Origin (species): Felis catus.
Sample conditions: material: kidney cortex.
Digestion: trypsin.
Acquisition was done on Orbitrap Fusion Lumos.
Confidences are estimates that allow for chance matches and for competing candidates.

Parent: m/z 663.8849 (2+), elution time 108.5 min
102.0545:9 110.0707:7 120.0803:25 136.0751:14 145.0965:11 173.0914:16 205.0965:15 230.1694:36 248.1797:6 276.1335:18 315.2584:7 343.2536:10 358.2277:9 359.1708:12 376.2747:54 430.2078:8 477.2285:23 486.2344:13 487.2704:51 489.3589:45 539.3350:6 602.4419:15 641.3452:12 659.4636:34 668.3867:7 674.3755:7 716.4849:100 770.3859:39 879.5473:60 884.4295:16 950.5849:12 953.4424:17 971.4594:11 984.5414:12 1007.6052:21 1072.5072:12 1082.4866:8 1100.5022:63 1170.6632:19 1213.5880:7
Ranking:
#1 TAFGAYGGLLK(tmt) [99%]
Mods: a TMT 6/10/11-plex tag on K11 | Elemental formula: C60[13C]4H100N13[15N]O16 | Theoretical neutral mass: 1325.7546 Da | Error: +0.5 ppm | Intensity explained: 57% | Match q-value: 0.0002 | Observed mass: 1325.755 Da | Order not fixed by the main ion series: T1-A2
Ion assignments: 716.4849: y5; 879.5473: y6; 376.2747: y1; 489.3589: y2; 230.1694: tag ion; 659.4636: y4; 120.0803: imm F; 1007.6052: y8; 276.1335: internal AFG; 173.0914: b2; 205.0965: internal FG; 602.4419: y3; 136.0751: imm Y; 950.5849: y7; 359.1708: b4-H2O; 145.0965: a2; 430.2078: b5-H2O